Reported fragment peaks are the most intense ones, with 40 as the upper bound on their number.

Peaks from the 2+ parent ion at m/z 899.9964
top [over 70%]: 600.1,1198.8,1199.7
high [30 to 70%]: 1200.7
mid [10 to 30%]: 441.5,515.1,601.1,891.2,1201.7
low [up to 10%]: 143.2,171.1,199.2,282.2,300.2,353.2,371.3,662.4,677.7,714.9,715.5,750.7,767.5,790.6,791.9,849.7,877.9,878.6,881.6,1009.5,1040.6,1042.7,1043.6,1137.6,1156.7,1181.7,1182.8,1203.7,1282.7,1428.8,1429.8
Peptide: TPTAPQYHLKPSAFLK [90%]
Modifications: none
Calculated monoisotopic mass: 1797.9778 Da
Share of listed intensity explained: 20%
Protein: NHS-like protein 1 (Nhsl1, Q8CAF4)
Location: 1096-1111
Organism: Mus musculus
Matched peaks: a_2 171.1; b_2 199.2; b_3-18 282.2; b_3 300.2; b_4-18 353.2; b_4 371.3; y_6 662.4; y_12^2 714.9; y_13^2 750.7; y_7 790.6; y_15^2 849.7; b_8-18 878.6; prec-18^2 891.2; b_9 1009.5; y_9 1040.6; b_10 1137.6; y_10 1203.7; y_12 1428.8; y_12 iso1 1429.8

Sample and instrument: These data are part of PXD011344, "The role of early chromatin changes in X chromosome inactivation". The specimen is from Mus musculus. Sample conditions: strain: TX1072 female embryonic stem cell line or derived clone; material: embryonic stem cell nuclear extract; extract: anti-FLAG immunoprecipitation, on-bead digest. The sample was digested using trypsin. The mass spectrometer used was Orbitrap Fusion, with HCD as the fragmentation method. Low-resolution MS/MS; allow 0.5 m/z on fragment masses.